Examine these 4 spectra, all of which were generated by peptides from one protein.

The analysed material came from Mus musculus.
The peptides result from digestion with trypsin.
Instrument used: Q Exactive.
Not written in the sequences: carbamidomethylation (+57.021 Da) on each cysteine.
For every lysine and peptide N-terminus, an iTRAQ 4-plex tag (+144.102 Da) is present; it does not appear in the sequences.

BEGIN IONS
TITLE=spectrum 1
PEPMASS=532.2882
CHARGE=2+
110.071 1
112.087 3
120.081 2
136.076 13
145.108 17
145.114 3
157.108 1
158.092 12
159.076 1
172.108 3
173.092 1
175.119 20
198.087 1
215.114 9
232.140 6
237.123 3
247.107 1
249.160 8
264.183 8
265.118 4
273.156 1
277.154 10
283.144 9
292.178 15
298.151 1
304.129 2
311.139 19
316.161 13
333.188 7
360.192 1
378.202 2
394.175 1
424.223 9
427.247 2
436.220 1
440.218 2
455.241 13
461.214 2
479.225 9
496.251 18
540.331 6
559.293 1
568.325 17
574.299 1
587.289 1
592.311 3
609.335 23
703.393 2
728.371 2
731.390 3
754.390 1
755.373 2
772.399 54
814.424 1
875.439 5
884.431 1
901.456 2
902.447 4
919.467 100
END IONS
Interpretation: FYLYTGR
Assignment confidence: 99%
Alternative assignments: nothing close
Labelled peaks:
772.399 → y6
609.335 → y5
175.119 → y1
496.251 → y4
145.108 → whole tag
568.325 → b3
292.178 → b1
136.076 → imm. Y
455.241 → b2
316.161 → y3-NH3
158.092 → y1-NH3
277.154 → int(YL)
479.225 → y4-NH3
215.114 → y2-NH3
264.183 → a1
249.160 → int(YL-CO)
333.188 → y3
540.331 → a3
232.140 → y2
265.118 → int(YT)
592.311 → y5-NH3
112.087 → imm. R-NH3
237.123 → int(YT-CO)
731.390 → b4
378.202 → int(LYT)
427.247 → a2
120.081 → imm. F
440.218 → int(YLY)
755.373 → y6-NH3
703.393 → a4
157.108 → y1-H2O
159.076 → int(TG)
754.390 → y6-H2O
360.192 → int(LYT-H2O)
247.107 → int(YT-H2O)
814.424 → b5-H2O

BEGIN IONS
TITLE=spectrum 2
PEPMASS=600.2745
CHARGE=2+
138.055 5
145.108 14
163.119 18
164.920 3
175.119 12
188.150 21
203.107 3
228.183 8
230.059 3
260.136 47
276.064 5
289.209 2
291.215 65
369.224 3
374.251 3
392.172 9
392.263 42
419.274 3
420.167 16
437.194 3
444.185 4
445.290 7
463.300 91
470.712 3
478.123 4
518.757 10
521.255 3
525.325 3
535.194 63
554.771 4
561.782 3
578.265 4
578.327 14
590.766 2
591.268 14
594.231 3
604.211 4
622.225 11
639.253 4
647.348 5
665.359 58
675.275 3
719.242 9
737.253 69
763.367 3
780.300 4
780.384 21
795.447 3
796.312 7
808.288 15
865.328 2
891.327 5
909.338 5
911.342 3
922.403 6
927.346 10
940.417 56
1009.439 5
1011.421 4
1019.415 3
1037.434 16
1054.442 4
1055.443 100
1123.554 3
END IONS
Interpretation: N[+0.9840]CDSDATK
Assignment confidence: 99%
Alternative assignments: nothing close
Labelled peaks:
463.300 → y3
737.253 → b5
291.215 → y1
535.194 → b3
665.359 → y5
940.417 → y7
260.136 → b1
392.263 → y2
780.384 → y6
420.167 → b2
808.288 → b6
591.268 → prec-H2O 2+
578.327 → y4
145.108 → whole tag
622.225 → b4
392.172 → a2
719.242 → b5-H2O
445.290 → y3-H2O
922.403 → y7-H2O
647.348 → y5-H2O
909.338 → b7
276.064 → int(CD)
891.327 → b7-H2O
604.211 → b4-H2O
478.123 → int(CDSD)
780.300 → a6
374.251 → y2-H2O
594.231 → a4
470.712 → y7 2+

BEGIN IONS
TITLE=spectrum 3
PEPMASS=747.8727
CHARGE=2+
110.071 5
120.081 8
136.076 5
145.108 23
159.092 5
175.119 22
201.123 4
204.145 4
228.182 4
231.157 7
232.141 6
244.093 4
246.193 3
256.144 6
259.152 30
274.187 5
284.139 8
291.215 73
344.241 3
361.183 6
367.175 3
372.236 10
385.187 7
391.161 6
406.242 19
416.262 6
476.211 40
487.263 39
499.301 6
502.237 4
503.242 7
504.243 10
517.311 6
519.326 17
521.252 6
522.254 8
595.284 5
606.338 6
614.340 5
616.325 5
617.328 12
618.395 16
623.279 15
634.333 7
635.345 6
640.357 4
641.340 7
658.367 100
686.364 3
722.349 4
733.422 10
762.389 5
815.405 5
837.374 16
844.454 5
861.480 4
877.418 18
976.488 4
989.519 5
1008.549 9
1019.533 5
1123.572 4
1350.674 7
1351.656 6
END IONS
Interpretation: SEDFVDPWTVR
Assignment confidence: 99%
Alternative assignments: nothing close
Labelled peaks:
658.367 → y5
476.211 → b3
145.108 → whole tag
175.119 → y1
837.374 → b6
623.279 → b4
120.081 → imm. F
641.340 → y5-NH3
385.187 → int(PWT)
361.183 → b2
232.141 → b1
595.284 → a4
159.092 → imm. W
274.187 → y2
1019.533 → y8
640.357 → y5-H2O
204.145 → a1
722.349 → b5
367.175 → int(PWT-H2O)

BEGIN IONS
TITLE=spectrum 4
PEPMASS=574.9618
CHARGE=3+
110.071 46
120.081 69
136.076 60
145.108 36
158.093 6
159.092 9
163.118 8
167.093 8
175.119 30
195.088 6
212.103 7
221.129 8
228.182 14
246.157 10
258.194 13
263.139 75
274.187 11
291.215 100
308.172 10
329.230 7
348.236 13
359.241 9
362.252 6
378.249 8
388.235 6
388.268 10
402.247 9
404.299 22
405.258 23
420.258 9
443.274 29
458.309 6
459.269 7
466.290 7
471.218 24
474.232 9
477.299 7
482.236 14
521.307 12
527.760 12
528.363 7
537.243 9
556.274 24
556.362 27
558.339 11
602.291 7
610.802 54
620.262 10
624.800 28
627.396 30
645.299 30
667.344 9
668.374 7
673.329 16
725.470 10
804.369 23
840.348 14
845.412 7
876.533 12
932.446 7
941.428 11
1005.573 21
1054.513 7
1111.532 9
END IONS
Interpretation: GPSSEAMHLGHLVPF
Assignment confidence: 99%
Alternative assignments: nothing close
Labelled peaks:
263.139 → y2
120.081 → imm. F
110.071 → imm. H
145.108 → whole tag
624.800 → b11 2+
556.274 → b10 2+
471.218 → b8 2+
804.369 → b7
673.329 → b6
527.760 → b9 2+
941.428 → b8
308.172 → int(HLG)
1111.532 → b10
602.291 → b5
1054.513 → b9

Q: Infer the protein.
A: Tryptophan--tRNA ligase, cytoplasmic (Wars1, P32921).

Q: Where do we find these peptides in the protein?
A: NCDSDATK (76-83), SEDFVDPWTVR (85-95), FYLYTGR (160-166), GPSSEAMHLGHLVPF (167-181).

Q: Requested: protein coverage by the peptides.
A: The coverage comes to 41 of 481 residues, or 9%.